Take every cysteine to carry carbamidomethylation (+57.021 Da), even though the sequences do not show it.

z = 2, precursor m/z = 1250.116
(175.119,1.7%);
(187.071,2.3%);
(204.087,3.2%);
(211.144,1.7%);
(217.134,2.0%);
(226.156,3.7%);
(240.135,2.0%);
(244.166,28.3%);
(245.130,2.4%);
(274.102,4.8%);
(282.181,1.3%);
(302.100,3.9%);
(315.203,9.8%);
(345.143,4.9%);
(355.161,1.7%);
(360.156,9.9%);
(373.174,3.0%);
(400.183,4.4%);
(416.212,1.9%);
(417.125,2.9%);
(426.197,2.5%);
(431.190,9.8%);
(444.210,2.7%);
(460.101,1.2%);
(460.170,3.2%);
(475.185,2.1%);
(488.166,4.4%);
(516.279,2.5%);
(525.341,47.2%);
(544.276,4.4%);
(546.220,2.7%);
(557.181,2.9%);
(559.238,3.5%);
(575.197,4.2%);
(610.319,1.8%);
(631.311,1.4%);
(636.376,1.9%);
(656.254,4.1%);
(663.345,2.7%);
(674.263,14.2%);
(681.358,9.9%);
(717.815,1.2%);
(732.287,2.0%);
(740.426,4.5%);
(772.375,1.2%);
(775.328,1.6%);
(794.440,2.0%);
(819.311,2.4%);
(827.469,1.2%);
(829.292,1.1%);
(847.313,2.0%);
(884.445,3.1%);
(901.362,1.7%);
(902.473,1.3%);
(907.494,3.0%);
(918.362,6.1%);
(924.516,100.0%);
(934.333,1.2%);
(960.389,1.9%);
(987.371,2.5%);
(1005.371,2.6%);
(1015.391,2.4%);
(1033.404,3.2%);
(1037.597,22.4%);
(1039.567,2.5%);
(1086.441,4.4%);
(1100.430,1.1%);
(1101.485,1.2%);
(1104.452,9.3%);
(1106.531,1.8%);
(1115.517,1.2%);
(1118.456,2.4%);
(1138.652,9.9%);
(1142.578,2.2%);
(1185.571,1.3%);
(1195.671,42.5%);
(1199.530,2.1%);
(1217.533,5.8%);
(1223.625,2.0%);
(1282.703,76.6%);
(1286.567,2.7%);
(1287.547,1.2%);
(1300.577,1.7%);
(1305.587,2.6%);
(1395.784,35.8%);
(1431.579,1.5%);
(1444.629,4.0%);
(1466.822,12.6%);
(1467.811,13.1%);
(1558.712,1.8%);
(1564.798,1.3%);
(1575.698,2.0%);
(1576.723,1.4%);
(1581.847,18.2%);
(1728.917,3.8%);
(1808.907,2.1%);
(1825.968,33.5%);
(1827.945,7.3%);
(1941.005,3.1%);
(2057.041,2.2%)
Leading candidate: VSADADDPFDALSGTLPSSQPLAPK (high)
Modified residues: none; Chemical formula: C109H171N27O40; Intensity explained: 82%; Cleavages seen: 18 of 24; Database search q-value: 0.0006; Source protein: Calpastatin (cast, A0A8M3ALB2); Location: 179-203; Species: Danio rerio; Neutral mass: 2498.217 Da; Residues the ladder does not order: V1-D4, S19-Q20, P21-L22, P24-K25
Ions assigned:
187.07  internal-AD
211.14  internal-LP
217.13  internal-PF-CO
226.16  y2-H2O+
240.14  b3-H2O+
244.17  y2+
245.13  internal-PF
274.10  internal-SAD
282.18  internal-PLA
302.10  internal-DAD
315.20  y3+
345.14  internal-SADA
355.16  b4-H2O+
360.16  internal-DPF
373.17  b4+
400.18  internal-PSSQ
416.21  a5+
417.13  internal-DADD
426.20  b5-H2O+
431.19  internal-PFDA
444.21  b5+
475.19  internal-DDPF
525.34  y5+
544.28  internal-PFDAL
559.24  b6+
610.32  internal-PSSQPL
631.31  internal-PFDALS
636.38  y6-NH3+
656.25  b7-H2O+
674.26  b7+
740.43  y7+
827.47  y8+
907.49  y9-NH3+
924.52  y9+
1015.39  b10-H2O+
1033.40  b10+
1037.60  y10+
1086.44  b11-H2O+
1104.45  b11+
1138.65  y11+
1195.67  y12+
1199.53  b12-H2O+
1217.53  b12+
1282.70  y13+
1286.57  b13-H2O+
1395.78  y14+
1444.63  b15-H2O+
1466.82  y15+
1581.85  y16+
1728.92  y17+
1825.97  y18+
1941.01  y19+

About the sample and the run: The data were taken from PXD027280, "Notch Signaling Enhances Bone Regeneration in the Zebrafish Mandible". Source species: Danio rerio. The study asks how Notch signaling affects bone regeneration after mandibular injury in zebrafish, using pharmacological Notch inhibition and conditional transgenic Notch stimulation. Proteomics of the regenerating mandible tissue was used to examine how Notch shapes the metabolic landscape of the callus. Protease for the digest: trypsin. Instrument = Q Exactive HF. Note that fragments of known charge are reported as if singly charged.